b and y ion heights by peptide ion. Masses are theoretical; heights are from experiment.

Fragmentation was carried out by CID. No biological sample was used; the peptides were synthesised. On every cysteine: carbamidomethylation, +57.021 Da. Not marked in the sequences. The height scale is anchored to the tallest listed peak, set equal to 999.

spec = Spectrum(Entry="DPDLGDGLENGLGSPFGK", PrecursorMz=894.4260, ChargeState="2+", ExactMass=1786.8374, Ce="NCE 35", peak_list=[(328.11,454,"b(3)+"),(351.20,68,"y(3)+"),(441.20,375,"b(4)+"),(448.26,999,"y(4)+"),(498.22,261,"b(5)+"),(535.29,318,"y(5)+"),(588.31,11,"y(12)++"),(592.31,897,"y(6)+"),(613.25,409,"b(6)+"),(645.82,11,"y(13)++"),(670.27,148,"b(7)+"),(674.33,23,"y(14)++"),(705.39,170,"y(7)+"),(730.87,397,"y(15)++"),(762.41,500,"y(8)+"),(783.35,613,"b(8)+"),(788.39,114,"y(16)++"),(836.91,272,"y(17)++"),(876.46,795,"y(9)+"),(912.39,340,"b(9)+"),(1005.50,715,"y(10)+"),(1026.44,170,"b(10)+"),(1083.46,114,"b(11)+"),(1118.58,136,"y(11)+"),(1175.61,556,"y(12)+"),(1196.54,454,"b(12)+"),(1253.56,148,"b(13)+"),(1290.63,216,"y(13)+"),(1340.60,420,"b(14)+"),(1347.65,942,"y(14)+"),(1460.74,91,"y(15)+"),(1575.76,34,"y(16)+"),(1584.72,91,"b(16)+"),(1641.74,23,"b(17)+")])

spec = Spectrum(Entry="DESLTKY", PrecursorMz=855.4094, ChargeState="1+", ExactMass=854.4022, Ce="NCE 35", peak_list=[(245.08,43,"b(2)+"),(310.18,387,"y(2)+"),(332.11,236,"b(3)+"),(411.22,505,"y(3)+"),(445.19,183,"b(4)+"),(524.31,269,"y(4)+"),(546.24,967,"b(5)+"),(611.34,999,"y(5)+"),(674.34,612,"b(6)+"),(740.38,859,"y(6)+")])

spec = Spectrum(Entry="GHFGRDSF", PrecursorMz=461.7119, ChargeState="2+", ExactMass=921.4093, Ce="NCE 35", peak_list=[(166.09,60,"y(1)+"),(195.09,579,"b(2)+"),(253.12,30,"y(2)+"),(335.66,70,"b(6)++"),(342.16,250,"b(3)+"),(364.67,20,"y(6)++"),(379.17,200,"b(7)++"),(399.18,10,"b(4)+"),(433.20,140,"y(7)++"),(524.25,10,"y(4)+"),(555.28,20,"b(5)+"),(581.27,420,"y(5)+"),(670.31,30,"b(6)+"),(728.34,999,"y(6)+"),(757.34,30,"b(7)+")])

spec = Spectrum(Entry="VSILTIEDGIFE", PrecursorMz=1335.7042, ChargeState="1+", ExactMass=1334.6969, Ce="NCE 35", peak_list=[(465.23,12,"y(4)+"),(514.32,84,"b(5)+"),(580.26,24,"y(5)+"),(627.41,120,"b(6)+"),(709.30,710,"y(6)+"),(756.45,108,"b(7)+"),(822.39,180,"y(7)+"),(871.48,96,"b(8)+"),(923.44,253,"y(8)+"),(928.50,445,"b(9)+"),(1036.52,193,"y(9)+"),(1041.58,999,"b(10)+"),(1149.60,96,"y(10)+"),(1188.65,806,"b(11)+")])

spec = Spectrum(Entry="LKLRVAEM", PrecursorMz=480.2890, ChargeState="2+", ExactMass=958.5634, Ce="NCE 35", peak_list=[(150.06,253,"y(1)+"),(242.19,164,"b(2)+"),(256.19,45,"b(4)++"),(279.10,89,"y(2)+"),(341.24,60,"b(6)++"),(350.14,60,"y(3)+"),(355.27,119,"b(3)+"),(359.70,45,"y(6)++"),(405.76,910,"b(7)++"),(423.75,432,"y(7)++"),(449.21,626,"y(4)+"),(511.37,119,"b(4)+"),(605.31,149,"y(5)+"),(610.44,75,"b(5)+"),(681.48,313,"b(6)+"),(718.39,999,"y(6)+"),(810.52,432,"b(7)+"),(846.49,45,"y(7)+")])

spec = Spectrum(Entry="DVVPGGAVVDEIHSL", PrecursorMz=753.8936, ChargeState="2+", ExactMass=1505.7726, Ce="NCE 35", peak_list=[(314.17,50,"b(3)+"),(356.19,10,"y(3)+"),(596.30,30,"b(7)+"),(597.31,999,"y(12)++"),(598.32,390,"y(5)+"),(644.83,10,"b(13)++"),(646.85,150,"y(13)++"),(688.35,80,"b(14)++"),(695.37,40,"b(8)+"),(696.38,20,"y(14)++"),(713.35,40,"y(6)+"),(794.44,30,"b(9)+"),(812.41,50,"y(7)+"),(911.48,30,"y(8)+"),(982.52,10,"y(9)+"),(1039.54,10,"y(10)+"),(1151.59,20,"b(12)+"),(1193.62,290,"y(12)+")])

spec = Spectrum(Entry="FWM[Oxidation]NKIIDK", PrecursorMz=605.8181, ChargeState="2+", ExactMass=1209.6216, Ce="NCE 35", peak_list=[(244.66,105,"y(4)++"),(262.14,315,"y(2)+"),(334.15,368,"b(2)+"),(362.17,158,"b(5)++"),(365.73,53,"y(6)++"),(375.22,368,"y(3)+"),(418.71,105,"b(6)++"),(439.24,263,"y(7)++"),(475.25,210,"b(7)++"),(481.19,158,"b(3)+"),(488.31,473,"y(4)+"),(532.28,999,"y(8)++"),(595.23,368,"b(4)+"),(616.40,158,"y(5)+"),(723.33,315,"b(5)+"),(730.45,315,"y(6)+"),(836.41,368,"b(6)+"),(877.48,999,"y(7)+"),(949.50,736,"b(7)+"),(1063.56,263,"y(8)+"),(1064.52,789,"b(8)+")])

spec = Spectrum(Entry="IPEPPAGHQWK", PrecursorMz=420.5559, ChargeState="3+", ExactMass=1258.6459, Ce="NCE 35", peak_list=[(211.14,38,"b(2)+"),(340.19,38,"b(3)+"),(400.21,19,"b(8)++"),(412.21,58,"y(7)++"),(460.74,288,"y(8)++"),(461.25,269,"y(3)+"),(525.26,77,"y(9)++"),(573.79,999,"y(10)++"),(920.47,38,"y(8)+")])

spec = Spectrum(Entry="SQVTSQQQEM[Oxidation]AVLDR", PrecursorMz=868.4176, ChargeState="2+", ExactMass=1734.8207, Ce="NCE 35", peak_list=[(290.15,190,"y(2)+"),(315.17,110,"b(3)+"),(403.23,999,"y(3)+"),(416.21,140,"b(4)+"),(502.30,330,"y(4)+"),(503.25,100,"b(5)+"),(553.27,10,"y(9)++"),(573.34,360,"y(5)+"),(631.30,110,"b(6)+"),(660.81,100,"y(11)++"),(711.34,360,"y(12)++"),(720.37,350,"y(6)+"),(759.36,180,"b(7)+"),(760.87,739,"y(13)++"),(824.90,40,"y(14)++"),(849.41,480,"y(7)+"),(887.42,100,"b(8)+"),(977.47,569,"y(8)+"),(1016.46,140,"b(9)+"),(1105.53,689,"y(9)+"),(1163.50,170,"b(10)+"),(1233.59,360,"y(10)+"),(1234.54,330,"b(11)+"),(1320.62,689,"y(11)+"),(1333.61,799,"b(12)+"),(1421.67,569,"y(12)+"),(1446.69,250,"b(13)+"),(1520.74,100,"y(13)+"),(1561.72,140,"b(14)+")])